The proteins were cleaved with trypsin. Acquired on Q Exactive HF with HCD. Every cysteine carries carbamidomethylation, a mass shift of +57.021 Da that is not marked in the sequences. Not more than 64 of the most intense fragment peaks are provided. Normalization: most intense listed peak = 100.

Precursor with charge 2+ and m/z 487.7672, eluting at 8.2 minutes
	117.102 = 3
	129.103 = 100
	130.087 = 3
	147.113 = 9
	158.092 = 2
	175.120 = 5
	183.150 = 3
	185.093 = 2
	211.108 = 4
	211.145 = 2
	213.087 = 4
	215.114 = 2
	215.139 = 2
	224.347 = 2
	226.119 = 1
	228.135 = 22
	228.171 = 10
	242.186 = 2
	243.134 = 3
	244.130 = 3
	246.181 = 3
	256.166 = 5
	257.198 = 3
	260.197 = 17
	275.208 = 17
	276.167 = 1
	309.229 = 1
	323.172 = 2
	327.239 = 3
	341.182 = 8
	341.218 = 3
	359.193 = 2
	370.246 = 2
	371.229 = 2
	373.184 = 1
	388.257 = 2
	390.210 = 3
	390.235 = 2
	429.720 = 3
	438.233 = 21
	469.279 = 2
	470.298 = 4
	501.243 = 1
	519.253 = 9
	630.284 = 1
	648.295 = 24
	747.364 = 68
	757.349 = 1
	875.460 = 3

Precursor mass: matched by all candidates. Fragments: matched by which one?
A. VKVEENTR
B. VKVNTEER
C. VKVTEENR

A

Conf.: 0.99
Peak assignments: 158.092 (y1-NH3), 175.120 (y1), 211.145 (b2-NH3), 228.171 (b2), 276.167 (y2), 309.229 (b3-H2O), 327.239 (b3), 341.182 (b6-H2O(2+)), 373.184 (y3-NH3), 390.210 (y3), 429.720 (y7-NH3(2+)), 438.233 (y7(2+)), 501.243 (y4-H2O), 519.253 (y4), 630.284 (y5-H2O), 648.295 (y5), 747.364 (y6), 875.460 (y7)